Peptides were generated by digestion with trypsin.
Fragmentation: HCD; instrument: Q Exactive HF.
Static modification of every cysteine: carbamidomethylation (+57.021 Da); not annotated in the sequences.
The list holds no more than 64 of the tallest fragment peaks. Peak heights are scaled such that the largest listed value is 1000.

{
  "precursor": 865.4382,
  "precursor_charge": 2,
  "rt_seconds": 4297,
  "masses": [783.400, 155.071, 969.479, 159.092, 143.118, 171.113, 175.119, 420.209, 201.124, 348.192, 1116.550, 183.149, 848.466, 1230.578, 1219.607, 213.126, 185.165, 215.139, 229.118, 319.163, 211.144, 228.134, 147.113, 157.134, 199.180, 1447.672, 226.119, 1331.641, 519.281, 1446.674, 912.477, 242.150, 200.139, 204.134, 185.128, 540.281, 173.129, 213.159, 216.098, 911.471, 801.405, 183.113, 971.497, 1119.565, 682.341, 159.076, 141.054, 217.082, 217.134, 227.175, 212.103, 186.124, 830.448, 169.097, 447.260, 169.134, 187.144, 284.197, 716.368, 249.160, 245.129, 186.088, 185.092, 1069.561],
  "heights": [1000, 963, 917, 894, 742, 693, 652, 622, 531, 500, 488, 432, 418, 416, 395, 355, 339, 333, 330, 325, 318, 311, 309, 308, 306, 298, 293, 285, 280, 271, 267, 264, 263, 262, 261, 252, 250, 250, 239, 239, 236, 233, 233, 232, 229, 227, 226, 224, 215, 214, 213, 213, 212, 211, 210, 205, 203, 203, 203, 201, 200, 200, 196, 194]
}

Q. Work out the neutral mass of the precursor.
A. The value is 1728.862 Da, the product of (m/z − 1.00728) and 2.

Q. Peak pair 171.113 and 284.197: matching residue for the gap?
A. The gap comes to 113.084. The residue that fits is leucine or isoleucine (L/I), residue mass 113.084.

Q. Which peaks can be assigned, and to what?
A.
m/z 175.119: y1
m/z 540.281: y4
m/z 783.400: y7
m/z 969.479: y8
m/z 1116.550: y9
m/z 1331.641: y11
m/z 1446.674: y12
m/z 171.113: b2
m/z 284.197: b3
m/z 143.118: a2
m/z 159.092: Imm-W
m/z 1447.672: y12 13C

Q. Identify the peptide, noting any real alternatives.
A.
- AVLDTNFWGSVYTTR | 99%

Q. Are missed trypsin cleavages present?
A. None were missed.

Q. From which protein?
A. 11-beta-hydroxysteroid dehydrogenase 1A (HSD1, P0DKC5), residues 152 to 166.

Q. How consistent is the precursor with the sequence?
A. The computed m/z is 865.4308; the error is therefore +8.5 ppm.